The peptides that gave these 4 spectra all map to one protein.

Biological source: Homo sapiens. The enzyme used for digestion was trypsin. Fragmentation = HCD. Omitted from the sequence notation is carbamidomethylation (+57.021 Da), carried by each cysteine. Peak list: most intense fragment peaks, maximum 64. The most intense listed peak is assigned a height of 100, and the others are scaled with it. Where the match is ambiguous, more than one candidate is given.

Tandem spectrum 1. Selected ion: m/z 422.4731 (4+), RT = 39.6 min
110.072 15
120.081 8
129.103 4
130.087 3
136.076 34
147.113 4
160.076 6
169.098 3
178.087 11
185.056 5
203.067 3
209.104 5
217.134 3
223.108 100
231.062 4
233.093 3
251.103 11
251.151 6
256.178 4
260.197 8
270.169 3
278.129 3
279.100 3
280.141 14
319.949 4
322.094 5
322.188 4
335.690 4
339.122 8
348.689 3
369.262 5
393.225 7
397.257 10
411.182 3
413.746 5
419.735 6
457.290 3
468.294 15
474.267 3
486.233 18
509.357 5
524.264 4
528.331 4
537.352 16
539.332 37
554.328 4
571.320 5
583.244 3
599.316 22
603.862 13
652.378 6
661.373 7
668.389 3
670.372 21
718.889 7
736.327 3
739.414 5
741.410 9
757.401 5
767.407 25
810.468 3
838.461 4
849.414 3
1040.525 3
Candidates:
1. SYDDVRIPAMAAHLK, probability 99%
Matched peaks:
a2	223.108
y5	539.332
immonium Y	136.076
y6	670.372
int. DDVR	486.233
immonium H	110.072
y4	468.294
int. AAH	280.141
y11++	603.862
b2	251.103
y3	397.257
y7	741.410
y2	260.197
y13++	718.889
y12++	661.373
int. AAHL	393.225
int. HL	251.151
y8++	419.735
int. VRI	369.262
int. AH	209.104
int. AHL	322.188
y1	147.113
y8	838.461
y1-H2O	129.103
y6++	335.690
int. VR	256.178
y10++	554.328
int. DD	231.062
b6	736.327
y5++	270.169
y1-NH3	130.087
int. PA	169.098
int. MAAH	411.182
b7	849.414
b2-H2O	233.093
int. YD	279.100
int. DD-CO	203.067

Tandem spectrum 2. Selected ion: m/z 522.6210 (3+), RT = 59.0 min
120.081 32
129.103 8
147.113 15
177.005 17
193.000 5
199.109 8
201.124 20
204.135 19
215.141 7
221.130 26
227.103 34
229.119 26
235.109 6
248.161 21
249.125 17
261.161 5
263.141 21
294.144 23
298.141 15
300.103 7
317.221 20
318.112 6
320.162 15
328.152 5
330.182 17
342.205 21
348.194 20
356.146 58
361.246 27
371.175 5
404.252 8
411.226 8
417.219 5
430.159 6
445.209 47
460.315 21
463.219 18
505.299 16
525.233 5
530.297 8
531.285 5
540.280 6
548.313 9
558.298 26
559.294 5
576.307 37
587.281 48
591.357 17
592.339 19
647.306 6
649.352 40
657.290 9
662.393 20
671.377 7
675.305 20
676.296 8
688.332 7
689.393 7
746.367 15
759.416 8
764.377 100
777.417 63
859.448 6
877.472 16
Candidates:
1. IDLSFLIDGSTSIGK, probability 99%
Matched peaks:
y8	764.377
y7	649.352
b5	576.307
immonium F	120.081
b2	229.119
b5-H2O	558.298
b3	342.205
y3	317.221
a2	201.124
int. LSF	348.194
y2	204.135
y6	592.339
int. DLSF	463.219
int. LSF-H2O	330.182
y5	505.299
y9	877.472
y8-H2O	746.367
y1	147.113
a5	548.313
y1-H2O	129.103
b4-H2O	411.226
y4	404.252
b6	689.393
b6-H2O	671.377
y9-H2O	859.448

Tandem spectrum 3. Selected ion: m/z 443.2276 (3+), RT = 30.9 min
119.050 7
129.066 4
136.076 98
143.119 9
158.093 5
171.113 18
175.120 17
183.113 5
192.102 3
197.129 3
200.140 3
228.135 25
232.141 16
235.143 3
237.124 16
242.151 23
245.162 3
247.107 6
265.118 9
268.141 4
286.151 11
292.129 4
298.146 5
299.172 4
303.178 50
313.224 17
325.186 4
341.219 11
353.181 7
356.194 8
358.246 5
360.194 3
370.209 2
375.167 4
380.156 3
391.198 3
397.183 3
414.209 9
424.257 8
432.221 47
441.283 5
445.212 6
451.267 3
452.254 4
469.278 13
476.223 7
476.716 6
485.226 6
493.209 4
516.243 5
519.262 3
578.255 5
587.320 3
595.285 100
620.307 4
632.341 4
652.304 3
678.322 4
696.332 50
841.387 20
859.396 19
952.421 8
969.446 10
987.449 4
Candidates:
1. IGAVQYTYEQR, probability 99%
Matched peaks:
y4	595.285
immonium Y	136.076
y2	303.178
y5	696.332
y3	432.221
int. VQ	228.135
b3	242.151
y6-H2O	841.387
y6	859.396
b2	171.113
y1	175.120
a4	313.224
int. YT-CO	237.124
b5	469.278
b4	341.219
y2-NH3	286.151
y7-H2O	969.446
a2	143.119
y3-H2O	414.209
int. YT	265.118
int. GAVQ	356.194
int. YT-H2O	247.107
y7-H2O++	485.226
a5	441.283
y4-NH3	578.255
y4++	298.146
y1-NH3	158.093
int. GA	129.066
y5-H2O	678.322
b5-NH3	452.254
y7	987.449
int. AVQ	299.172
b6	632.341
int. QY	292.129
int. VQ-CO	200.140
b5-H2O	451.267
int. VQY	391.198

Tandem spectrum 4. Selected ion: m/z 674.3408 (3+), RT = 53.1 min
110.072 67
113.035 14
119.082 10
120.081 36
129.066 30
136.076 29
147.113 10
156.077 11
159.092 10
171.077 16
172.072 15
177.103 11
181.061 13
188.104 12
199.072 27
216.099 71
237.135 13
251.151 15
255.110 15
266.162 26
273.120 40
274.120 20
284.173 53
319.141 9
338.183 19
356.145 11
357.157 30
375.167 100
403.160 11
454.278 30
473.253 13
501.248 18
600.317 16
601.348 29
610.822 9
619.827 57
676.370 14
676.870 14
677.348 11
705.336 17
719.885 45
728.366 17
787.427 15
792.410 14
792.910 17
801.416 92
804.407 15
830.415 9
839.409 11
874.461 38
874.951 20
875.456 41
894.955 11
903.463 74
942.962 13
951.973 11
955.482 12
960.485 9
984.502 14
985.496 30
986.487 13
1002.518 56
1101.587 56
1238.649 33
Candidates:
1. TNGFYSLHVQSWFGLHK, probability 99%
Matched peaks:
y13++	801.416
y15++	903.463
b2	216.099
immonium H	110.072
y10++	619.827
y8	1002.518
y9	1101.587
y2	284.173
y12++	719.885
y14++ isotope	875.456
b3	273.120
y7	874.461
immonium F	120.081
y10	1238.649
y4	454.278
y8-NH3	985.496
y5	601.348
immonium Y	136.076
b2-NH3	199.072
y2-H2O	266.162
int. SW	274.120
y14++	874.951
int. SLH	338.183
b9-H2O++	501.248
y13-NH3++	792.910
b3-H2O	255.110
int. NG	172.072
int. LH	251.151
y6	787.427
y13-H2O++	792.410
y11++ isotope	676.870
y11++	676.370
y8-H2O	984.502
int. HV	237.135
a2	188.104
y15-NH3++	894.955
b4-NH3	403.160
y16-NH3++	951.973
immonium W	159.092
y1	147.113
y16++	960.485
y10-H2O++	610.822
int. NGF	319.141

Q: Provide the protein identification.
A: Vitrin (VIT, Q6UXI7).

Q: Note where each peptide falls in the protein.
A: IDLSFLIDGSTSIGK (292-306), TNGFYSLHVQSWFGLHK (453-469), IGAVQYTYEQR (534-544), SYDDVRIPAMAAHLK (605-619).

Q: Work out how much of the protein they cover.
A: Coverage 9% (58/678 residues).